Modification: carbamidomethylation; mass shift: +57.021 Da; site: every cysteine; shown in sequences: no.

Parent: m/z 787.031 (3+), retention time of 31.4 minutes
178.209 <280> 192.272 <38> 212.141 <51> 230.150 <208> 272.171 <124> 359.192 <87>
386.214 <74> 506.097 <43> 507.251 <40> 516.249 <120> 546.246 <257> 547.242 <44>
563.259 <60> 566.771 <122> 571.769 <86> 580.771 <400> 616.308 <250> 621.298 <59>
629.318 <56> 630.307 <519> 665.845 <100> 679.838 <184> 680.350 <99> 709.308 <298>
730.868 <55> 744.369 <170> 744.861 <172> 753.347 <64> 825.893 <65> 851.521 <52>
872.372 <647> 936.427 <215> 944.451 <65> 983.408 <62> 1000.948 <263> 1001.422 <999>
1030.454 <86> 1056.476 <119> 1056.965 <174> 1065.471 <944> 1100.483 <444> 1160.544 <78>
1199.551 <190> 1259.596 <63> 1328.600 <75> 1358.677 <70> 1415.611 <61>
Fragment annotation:
mz,ion
272.171,y2 +PR
386.214,y3 +N
546.246,y4 +C
709.308,y5 +Y
872.372,y6 +Y
1001.422,y7 +E
1100.483,y8 +V
1199.551,y9 +V
1328.600,y10 +E
1415.611,y11 +S
936.427,y14++ +YRH
1000.948,y15++ +E
1065.471,y16++ +E
753.347,y17+++ +K
230.150,b2 +TK
359.192,b3 +E
944.451,b7
516.249,b8++ +S
1160.544,b9 +E
580.771,b9++
1259.596,b10 +V
630.307,b10++
1358.677,b11 +V
679.838,b11++
825.893,b13++ +EY
983.408,y7-H2O
1056.476,y16-H2O++
1056.965,y16-NH3++
212.141,b2-H2O
571.769,b9-H2O++
621.298,b10-H2O++
Possible identities:
#1 TKEEYRHSEVVEYYCNPR, probability 99%
PTMs: only the fixed ones
Calculated mass: 2358.0699 Da
Intensity explained: 81%
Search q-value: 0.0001
Protein match: Complement factor H (EGK_01830, G7MF07)
Protein's organism: Macaca mulatta

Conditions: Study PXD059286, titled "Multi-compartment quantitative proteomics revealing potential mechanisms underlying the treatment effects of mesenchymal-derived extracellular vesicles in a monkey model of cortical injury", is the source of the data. Sample origin: Macaca mulatta. Conditions of this sample: material: depleted plasma; health: cortical injury of primary motor cortex; time: 14 days after injury (before second infusion). Peptides were produced with trypsin as the protease. Acquired on Orbitrap Fusion Lumos with HCD.